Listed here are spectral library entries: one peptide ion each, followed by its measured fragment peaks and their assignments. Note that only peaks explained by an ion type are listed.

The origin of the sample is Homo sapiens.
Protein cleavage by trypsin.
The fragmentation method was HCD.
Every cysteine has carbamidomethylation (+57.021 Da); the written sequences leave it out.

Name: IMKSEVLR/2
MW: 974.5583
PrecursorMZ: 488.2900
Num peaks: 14
175.118 13 y1+
217.139 44 a2+
245.134 8 b2+
260.144 10 MK internal
357.714 11 y6-NH3++
366.227 37 y6++
387.274 8 y3+
431.748 25 y7++
516.318 12 y4+
585.344 3 y5-H2O+
603.351 96 y5+
714.420 4 y6-NH3+
731.446 100 y6+
862.489 31 y7+
ID confidence: 99%